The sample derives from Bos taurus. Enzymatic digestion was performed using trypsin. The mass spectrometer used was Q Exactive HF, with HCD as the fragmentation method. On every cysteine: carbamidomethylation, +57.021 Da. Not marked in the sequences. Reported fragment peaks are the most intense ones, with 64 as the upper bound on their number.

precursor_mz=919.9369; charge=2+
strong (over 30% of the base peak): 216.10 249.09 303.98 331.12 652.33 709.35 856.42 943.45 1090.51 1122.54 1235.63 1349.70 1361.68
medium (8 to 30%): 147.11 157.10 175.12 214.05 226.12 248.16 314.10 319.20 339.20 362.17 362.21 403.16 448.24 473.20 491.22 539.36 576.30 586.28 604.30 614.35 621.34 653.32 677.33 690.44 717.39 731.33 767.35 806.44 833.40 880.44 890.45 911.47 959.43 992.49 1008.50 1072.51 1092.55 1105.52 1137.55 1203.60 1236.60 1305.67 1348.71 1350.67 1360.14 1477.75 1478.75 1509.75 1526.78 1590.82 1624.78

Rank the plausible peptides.
SQDFGTLFSFPSYSQK, probability 0.99

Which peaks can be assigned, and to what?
{"147.11": "y1", "709.35": "y6", "856.42": "y7", "943.45": "y8", "1090.51": "y9", "1203.60": "y10", "1361.68": "y12", "216.10": "b2", "331.12": "b3", "1072.51": "y9-H2O", "314.10": "b3-NH3", "731.33": "b7-H2O", "362.21": "int. TLF"}

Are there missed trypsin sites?
No missed cleavages.

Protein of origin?
DNA topoisomerase 2 (TOP2B, A0AAA9T1Q6), residues 1433 to 1448.

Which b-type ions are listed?
b2 and b3.